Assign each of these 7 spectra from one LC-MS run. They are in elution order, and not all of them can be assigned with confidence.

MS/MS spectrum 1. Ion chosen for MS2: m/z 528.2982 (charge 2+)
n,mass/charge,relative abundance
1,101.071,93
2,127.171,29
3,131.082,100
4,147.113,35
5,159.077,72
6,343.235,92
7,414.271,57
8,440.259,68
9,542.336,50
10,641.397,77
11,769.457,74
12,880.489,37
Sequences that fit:
  SAQQVQAPVK (0.99)
Chemical formula: C45H78N14O15
Explained intensity: 81%
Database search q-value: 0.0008
Protein match: Protein-arginine deiminase type-4 (PADI4, Q9UM07)
Protein positions: 452-461
Peak labels: a2 = 131.082, imm(Q) = 101.071, y3 = 343.235, y6 = 641.397, y7 = 769.457, b2 = 159.077, y4 = 414.271, y8-NH3 = 880.489, y1 = 147.113

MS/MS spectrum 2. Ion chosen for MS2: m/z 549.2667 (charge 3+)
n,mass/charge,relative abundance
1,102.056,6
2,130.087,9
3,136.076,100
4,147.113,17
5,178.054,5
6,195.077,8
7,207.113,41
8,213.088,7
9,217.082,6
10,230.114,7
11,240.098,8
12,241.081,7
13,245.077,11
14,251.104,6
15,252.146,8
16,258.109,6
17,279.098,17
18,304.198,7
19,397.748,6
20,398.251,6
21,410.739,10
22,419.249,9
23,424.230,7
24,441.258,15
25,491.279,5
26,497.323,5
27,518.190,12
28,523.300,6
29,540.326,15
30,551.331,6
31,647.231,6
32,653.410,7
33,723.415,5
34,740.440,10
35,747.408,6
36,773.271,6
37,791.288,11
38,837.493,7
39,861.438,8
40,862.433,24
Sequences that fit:
  QEYDESGPSIVHR[Deamidated]K (0.90)
Chemical formula: C70H108N20O26
Explained intensity: 71%
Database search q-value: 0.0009
Peak labels: imm(Y) = 136.076, int YD = 279.098, y1 = 147.113, y4 = 540.326, y3 = 441.258, b4-H2O = 518.190, int DE = 245.077, b7-H2O = 791.288, y6 = 740.440, y7-NH3++ = 410.739, y7++ = 419.249, y1-NH3 = 130.087, b2-H2O = 240.098, b2-NH3 = 241.081, y2 = 304.198, y7 = 837.493, a2 = 230.114, y3-NH3 = 424.230, y5 = 653.410, b2 = 258.109, int ES = 217.082, imm(E) = 102.056, int YD-CO = 251.104, b5-H2O = 647.231, y4-NH3 = 523.300, y6-NH3 = 723.415, y9++ = 491.279

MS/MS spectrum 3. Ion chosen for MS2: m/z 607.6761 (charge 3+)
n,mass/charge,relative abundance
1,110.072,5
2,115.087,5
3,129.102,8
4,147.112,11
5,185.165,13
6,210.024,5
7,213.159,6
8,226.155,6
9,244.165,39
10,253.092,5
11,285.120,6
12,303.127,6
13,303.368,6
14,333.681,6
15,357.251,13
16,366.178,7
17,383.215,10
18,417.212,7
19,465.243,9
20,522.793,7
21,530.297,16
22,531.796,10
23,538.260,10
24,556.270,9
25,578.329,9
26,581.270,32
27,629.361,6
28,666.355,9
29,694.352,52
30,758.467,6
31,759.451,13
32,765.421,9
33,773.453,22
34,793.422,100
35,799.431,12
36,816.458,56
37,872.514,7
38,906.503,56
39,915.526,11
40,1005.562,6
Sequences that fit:
  SQIHDIVLVGGSTR[Deamidated]IPK (0.90)
Chemical formula: C80H137N23O25
Explained intensity: 77%
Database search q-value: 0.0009
Protein match: Heat shock cognate 71 kDa protein (HSPA8, P11142)
Protein positions: 329-345
Peak labels: b7 = 793.422, y8 = 816.458, b8 = 906.503, b6 = 694.352, y2 = 244.165, b5 = 581.270, y3 = 357.251, int IV-CO = 185.165, y8-NH3 = 799.431, y9 = 915.526, y1 = 147.112, b10++ = 531.796, int HDIV = 465.243, a6 = 666.355, a7 = 765.421, y1-H2O = 129.102, int IHD = 366.178, b10-H2O++ = 522.793, b9 = 1005.562, int IV = 213.159, y2-H2O = 226.155, int GGST = 303.127, imm(H) = 110.072, int HD = 253.092

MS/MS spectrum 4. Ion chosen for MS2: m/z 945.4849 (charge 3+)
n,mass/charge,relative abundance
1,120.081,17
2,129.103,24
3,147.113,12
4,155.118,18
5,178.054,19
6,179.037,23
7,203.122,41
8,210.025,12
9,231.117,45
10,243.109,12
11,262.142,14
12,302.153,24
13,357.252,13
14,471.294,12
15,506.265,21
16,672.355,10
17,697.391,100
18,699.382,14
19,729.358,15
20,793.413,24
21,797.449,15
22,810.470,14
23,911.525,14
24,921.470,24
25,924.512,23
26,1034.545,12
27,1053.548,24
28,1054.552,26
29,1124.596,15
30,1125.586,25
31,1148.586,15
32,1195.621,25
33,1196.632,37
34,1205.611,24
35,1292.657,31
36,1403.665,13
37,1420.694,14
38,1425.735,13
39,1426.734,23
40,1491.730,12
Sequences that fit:
  KILENAQRFN[Deamidated]QAQSGNIQSTVMLDK (0.45)
  KILEN[Deamidated]AQRFNQAQSGNIQSTVMLDK (0.20)
  KILENAQRFNQ[Deamidated]AQSGNIQSTVMLDK (0.15)
  KILENAQ[Deamidated]RFNQAQSGNIQSTVMLDK (0.05)
Protein match: Signal transducer and activator of transcription 1-alpha/beta (STAT1, P42224)
Protein positions: 114-138
Peak labels under the best match: y12 = 1292.657, y7 = 793.413, y8 = 921.470, y11 = 1205.611, y1-H2O = 129.103, y4 = 506.265, imm(F) = 120.081, b7 = 797.449, y10 = 1148.586, y2 = 262.142, y13 = 1420.694, y13-NH3 = 1403.665, y9 = 1034.545, y14 = 1491.730, y1 = 147.113, b11++ = 672.355

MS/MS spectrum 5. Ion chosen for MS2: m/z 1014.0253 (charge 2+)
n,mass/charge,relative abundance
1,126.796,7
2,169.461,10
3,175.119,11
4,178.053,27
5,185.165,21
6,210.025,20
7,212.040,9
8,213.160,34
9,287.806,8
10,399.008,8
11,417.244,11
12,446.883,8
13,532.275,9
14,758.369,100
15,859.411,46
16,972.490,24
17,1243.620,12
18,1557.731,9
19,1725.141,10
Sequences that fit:
  IVITNDQN[Deamidated]RLTPEDIER (0.60)
  IVITN[Deamidated]DQNRLTPEDIER (0.15)
  IVITNDQ[Deamidated]NRLTPEDIER (0.10)
  something else (0.15)
Peak labels under the best match: y6 = 758.369, y7 = 859.411, b2 = 213.160, y8 = 972.490, a2 = 185.165, y10 = 1243.620, y1 = 175.119, y3 = 417.244, y4 = 532.275

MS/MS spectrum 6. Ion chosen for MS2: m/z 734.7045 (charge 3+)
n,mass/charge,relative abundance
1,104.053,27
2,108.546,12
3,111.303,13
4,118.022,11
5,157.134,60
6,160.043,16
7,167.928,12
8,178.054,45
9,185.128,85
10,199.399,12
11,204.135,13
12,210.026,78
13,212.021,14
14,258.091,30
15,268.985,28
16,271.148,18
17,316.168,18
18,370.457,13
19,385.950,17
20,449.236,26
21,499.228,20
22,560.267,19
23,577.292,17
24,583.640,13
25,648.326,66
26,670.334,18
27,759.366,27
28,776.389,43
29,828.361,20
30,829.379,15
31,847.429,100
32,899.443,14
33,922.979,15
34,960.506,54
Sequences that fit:
  AIMPC[Carbamidomethyl]IQ[Deamidated]GRDVIAQAQSGTGK (0.80)
  AIMPC[Carbamidomethyl]IQGRDVIAQAQSGTGK with an M+1 precursor (0.10)
Deamidation and a 13C precursor both add about 1 Da.
Peak labels under the best match: y9 = 847.429, b2 = 185.128, y7 = 648.326, a2 = 157.134, y10 = 960.506, y8 = 776.389, int PC[Carbamidomethyl] = 258.091, y8-NH3 = 759.366, imm(M) = 104.053, y5 = 449.236, y6-NH3 = 560.267, b3 = 316.168, y6 = 577.292, y2 = 204.135

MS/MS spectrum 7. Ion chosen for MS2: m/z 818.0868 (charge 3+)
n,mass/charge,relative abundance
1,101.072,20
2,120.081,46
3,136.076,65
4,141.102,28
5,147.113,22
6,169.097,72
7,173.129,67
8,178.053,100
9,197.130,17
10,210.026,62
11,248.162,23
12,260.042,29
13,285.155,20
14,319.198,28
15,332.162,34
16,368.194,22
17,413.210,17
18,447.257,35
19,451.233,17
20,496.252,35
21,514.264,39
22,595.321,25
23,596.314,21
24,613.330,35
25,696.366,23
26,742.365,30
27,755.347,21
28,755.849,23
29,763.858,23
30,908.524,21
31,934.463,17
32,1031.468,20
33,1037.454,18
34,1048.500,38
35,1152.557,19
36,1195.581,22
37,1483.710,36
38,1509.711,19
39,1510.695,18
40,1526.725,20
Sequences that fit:
  TVQNAVITVPAYFNDSQR[Deamidated]QATK (0.90)
Chemical formula: C107H170N30O36
Explained intensity: 69%
Peak labels: int PA = 169.097, a2 = 173.129, imm(Y) = 136.076, imm(F) = 120.081, b5 = 514.264, y9 = 1048.500, b5-H2O = 496.252, b6 = 613.330, y4 = 447.257, int PAY = 332.162, int PA-CO = 141.102, y3 = 319.198, b6-H2O = 595.321, y13++ = 763.858, y13-NH3++ 13C = 755.849, y2 = 248.162, y10 = 1195.581, y1 = 147.113, y13-NH3++ = 755.347, b9-H2O = 908.524, b6-NH3 = 596.314, y13 = 1526.725, y9-NH3 = 1031.468, int NAV = 285.155, imm(Q) = 101.072, y13-NH3 = 1509.711, y8 = 934.463, int VP = 197.130

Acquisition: The peptides result from digestion with trypsin. These are HCD spectra acquired on Q Exactive.